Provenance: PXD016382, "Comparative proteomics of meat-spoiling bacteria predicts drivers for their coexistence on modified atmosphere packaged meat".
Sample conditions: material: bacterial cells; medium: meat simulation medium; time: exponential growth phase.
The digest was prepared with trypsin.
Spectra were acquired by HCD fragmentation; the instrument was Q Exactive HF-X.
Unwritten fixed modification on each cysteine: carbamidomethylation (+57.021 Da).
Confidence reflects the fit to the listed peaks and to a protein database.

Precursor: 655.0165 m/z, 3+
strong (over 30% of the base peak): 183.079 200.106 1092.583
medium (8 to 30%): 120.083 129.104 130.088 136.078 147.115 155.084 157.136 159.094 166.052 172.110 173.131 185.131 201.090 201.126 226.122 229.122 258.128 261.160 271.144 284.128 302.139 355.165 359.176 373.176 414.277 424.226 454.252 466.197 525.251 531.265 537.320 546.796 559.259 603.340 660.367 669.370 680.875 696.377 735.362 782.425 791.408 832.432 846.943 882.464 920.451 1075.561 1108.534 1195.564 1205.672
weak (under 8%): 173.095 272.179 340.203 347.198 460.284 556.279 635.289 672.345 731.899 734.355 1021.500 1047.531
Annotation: 147.115 y1, 261.160 y2, 424.226 y3, 1092.583 y9, 546.796 y9++, 1205.672 y10, 603.340 y10++, 696.377 y11++, 731.899 y12++, 782.425 y13++, 846.943 y14++, 882.464 y15++, 200.106 b2, 271.144 b3, 129.104 y1-H2O, 130.088 y1-NH3, 1075.561 y9-NH3, 183.079 b2-NH3, 172.110 a2, 155.084 int TA-H2O, 173.095 int TA, 201.090 int AE, 201.126 int DI-CO, 229.122 int DI, 258.128 int AW, 284.128 int AET-H2O, 302.139 int AET, 340.203 int PNK, 359.176 int TAW, 373.176 int AETA, 556.279 int PNKTD, 669.370 int PNKTDI, 136.078 imm(Y), 159.094 imm(W)
Proposed peptide: AQAETAWLPNKTDIYNK 90%
Molecular formula: C88H135N23O28; Calculated mass: 1961.9847 Da; Error: +21.9 ppm; Explained intensity: 67%; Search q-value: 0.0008; From protein: Alpha-ketoacid dehydrogenase subunit beta (pdhB, A0A1D2LSI4); Protein positions: 302-318; Organism: Brochothrix thermosphacta; Neutral mass: 1962.028 Da; Order taken from the database: A1-Q2, P9-I14